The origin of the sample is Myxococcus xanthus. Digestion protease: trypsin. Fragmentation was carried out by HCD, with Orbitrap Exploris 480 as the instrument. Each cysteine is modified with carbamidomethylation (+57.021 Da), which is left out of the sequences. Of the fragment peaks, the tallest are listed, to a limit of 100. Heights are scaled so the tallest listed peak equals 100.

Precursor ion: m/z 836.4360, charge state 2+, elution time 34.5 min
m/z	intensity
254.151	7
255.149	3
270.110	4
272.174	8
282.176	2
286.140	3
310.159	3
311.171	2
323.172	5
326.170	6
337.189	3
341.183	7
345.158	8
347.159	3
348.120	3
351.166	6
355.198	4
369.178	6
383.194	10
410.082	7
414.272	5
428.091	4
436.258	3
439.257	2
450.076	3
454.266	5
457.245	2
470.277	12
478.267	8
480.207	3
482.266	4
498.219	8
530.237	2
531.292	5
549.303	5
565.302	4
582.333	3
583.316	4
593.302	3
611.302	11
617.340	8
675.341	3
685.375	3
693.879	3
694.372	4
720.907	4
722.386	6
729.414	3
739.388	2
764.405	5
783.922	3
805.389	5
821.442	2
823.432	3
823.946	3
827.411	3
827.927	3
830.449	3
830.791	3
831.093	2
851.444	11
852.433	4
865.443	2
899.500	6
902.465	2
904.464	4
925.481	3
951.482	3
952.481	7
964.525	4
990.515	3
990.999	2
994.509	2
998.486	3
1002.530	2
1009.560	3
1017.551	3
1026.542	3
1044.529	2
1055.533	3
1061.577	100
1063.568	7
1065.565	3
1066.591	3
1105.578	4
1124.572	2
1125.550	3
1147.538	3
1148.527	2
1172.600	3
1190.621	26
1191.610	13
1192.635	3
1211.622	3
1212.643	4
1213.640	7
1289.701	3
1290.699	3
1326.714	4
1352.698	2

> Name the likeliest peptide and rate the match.
1. LDGPVEPLSFFPTPR | 0.90

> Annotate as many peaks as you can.
y2 = 272.174, y4 = 470.277, y5 = 617.340, y6 = 764.405, y7 = 851.444, y8 = 964.525, y9 = 1061.577, y9^2 = 531.292, y10 = 1190.621, y11 = 1289.701, y12^2 = 693.879, y13^2 = 722.386, b3 = 286.140, b4 = 383.194, b5 = 482.266, b6 = 611.302, b8 = 821.442, b10 = 1055.533, y2-NH3 = 255.149, y10-H2O = 1172.600, b6-H2O = 593.302, a4 = 355.198, a5 = 454.266, parent-NH3^2 = 827.927, GPV internal = 254.151, DGP internal = 270.110, PVE internal = 326.170, DGPV internal = 369.178, VEPL internal = 439.257, y11 isotope = 1290.699

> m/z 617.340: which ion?
That's y5 at m/z 617.340, in other words the last 5 residues (FPTPR), charge 1+.

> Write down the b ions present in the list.
b3, b4, b5, b6, b8 and b10.

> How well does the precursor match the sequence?
The theoretical m/z is 836.4407, which gives an error of -5.6 ppm.